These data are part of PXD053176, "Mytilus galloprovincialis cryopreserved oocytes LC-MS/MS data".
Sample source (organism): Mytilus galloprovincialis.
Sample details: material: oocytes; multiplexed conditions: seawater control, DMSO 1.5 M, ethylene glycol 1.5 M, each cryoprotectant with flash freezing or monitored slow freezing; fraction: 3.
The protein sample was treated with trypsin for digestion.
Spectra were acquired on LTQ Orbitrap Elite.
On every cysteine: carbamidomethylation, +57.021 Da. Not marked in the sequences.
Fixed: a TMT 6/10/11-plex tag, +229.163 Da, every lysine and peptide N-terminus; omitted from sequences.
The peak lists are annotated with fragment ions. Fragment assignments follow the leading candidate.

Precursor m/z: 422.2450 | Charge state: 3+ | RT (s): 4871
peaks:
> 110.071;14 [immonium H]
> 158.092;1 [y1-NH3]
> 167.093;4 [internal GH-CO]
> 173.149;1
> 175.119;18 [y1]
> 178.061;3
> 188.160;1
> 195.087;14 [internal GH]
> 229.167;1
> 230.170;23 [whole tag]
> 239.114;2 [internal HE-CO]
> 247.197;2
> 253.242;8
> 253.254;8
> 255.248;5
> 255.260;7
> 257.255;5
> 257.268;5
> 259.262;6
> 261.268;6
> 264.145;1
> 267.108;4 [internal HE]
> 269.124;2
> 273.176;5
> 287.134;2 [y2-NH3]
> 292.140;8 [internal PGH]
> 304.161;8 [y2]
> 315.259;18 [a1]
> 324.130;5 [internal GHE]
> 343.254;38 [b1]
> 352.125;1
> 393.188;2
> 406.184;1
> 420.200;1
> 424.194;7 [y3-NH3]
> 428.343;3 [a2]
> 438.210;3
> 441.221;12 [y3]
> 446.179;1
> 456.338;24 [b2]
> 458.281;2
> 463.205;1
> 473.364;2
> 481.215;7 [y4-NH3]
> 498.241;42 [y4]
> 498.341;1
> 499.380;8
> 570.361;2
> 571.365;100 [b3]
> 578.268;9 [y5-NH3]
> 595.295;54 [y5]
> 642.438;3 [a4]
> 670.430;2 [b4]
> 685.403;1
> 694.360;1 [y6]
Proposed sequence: IIDVPGHER
P(correct): 0.99
Mods: only the fixed ones
Calculated monoisotopic mass: 1263.7138 Da
Precursor error: -0.5 ppm
Bonds covered: 8 of 8
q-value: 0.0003
Protein match: Signal recognition particle receptor subunit beta (MGAL_10B084041, A0A8B6CJV2)
Location: 103-111
Taxon: Mytilus galloprovincialis